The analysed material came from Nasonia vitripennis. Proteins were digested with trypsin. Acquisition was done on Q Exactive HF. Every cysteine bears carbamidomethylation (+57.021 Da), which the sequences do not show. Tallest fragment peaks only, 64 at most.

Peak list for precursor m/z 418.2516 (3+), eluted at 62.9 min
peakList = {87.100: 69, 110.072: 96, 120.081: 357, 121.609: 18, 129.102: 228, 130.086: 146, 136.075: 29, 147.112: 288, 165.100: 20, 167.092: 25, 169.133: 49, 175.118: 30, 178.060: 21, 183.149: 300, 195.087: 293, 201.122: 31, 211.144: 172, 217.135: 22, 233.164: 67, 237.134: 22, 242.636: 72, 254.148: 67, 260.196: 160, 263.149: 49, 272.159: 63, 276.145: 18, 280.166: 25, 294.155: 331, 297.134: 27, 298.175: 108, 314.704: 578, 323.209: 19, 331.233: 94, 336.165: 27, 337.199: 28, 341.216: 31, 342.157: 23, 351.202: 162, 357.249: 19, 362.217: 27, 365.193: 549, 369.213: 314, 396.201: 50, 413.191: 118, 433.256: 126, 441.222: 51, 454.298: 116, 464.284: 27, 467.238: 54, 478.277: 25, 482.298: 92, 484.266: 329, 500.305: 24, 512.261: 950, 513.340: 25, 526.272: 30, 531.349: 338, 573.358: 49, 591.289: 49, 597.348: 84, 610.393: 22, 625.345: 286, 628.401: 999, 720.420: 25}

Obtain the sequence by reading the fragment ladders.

Precursor record: m/z 418.2516 | charge 3+ | neutral mass 1251.733 Da.

y series, C-terminal end first, starting from the mass of water plus a proton (19.018):
y1 147.112: +128.094 = K
y2 260.196: +113.084 = L/I
y3 331.233: +71.037 = A
y5 531.349: +200.116 = tentatively L/I + S, or T + V, order unknown
y6 628.401: +97.052 = P
Gap from the last y ion to MH+: 624.34 = a stretch of undetermined residues

b-ion ladder, read starting at the N-terminus, from a single proton (1.007):
b2 195.087: +194.080 = tentatively G + H, order unknown
b3 294.155: +99.068 = V
b4 365.193: +71.038 = A
b5 512.261: +147.068 = F
b6 625.345: +113.084 = L/I

Putting the steps together: [194.080]VAFLP[200.116]ALK. This is not a full sequence. I and L are not distinguished.

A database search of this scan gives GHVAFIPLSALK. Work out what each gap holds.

The gap of 194.080 is GH, calculated 194.080.
The gap of 200.116 is LS, calculated 200.116.
The whole peptide comes to 1251.734 Da, against 1251.733 measured.

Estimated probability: 0.99
Explained peaks:
110.072 → H immonium
120.081 → F immonium
129.102 → y1-18
130.086 → y1-17
147.112 → y1
167.092 → a2
183.149 → int(IP-28)
195.087 → b2
201.122 → y4-17(2+)
211.144 → int(IP)
237.134 → int(HV)
254.148 → int(LSA-18)
260.196 → y2
272.159 → int(LSA)
276.145 → b3-18
280.166 → int(PLS-18)
294.155 → b3
298.175 → int(PLS)
314.704 → y6(2+)
331.233 → y3
337.199 → a4
365.193 → b4
369.213 → int(PLSA)
482.298 → int(PLSAL)
484.266 → a5
512.261 → b5
513.340 → y5-18
531.349 → y5
597.348 → a6
610.393 → y6-18
625.345 → b6
628.401 → y6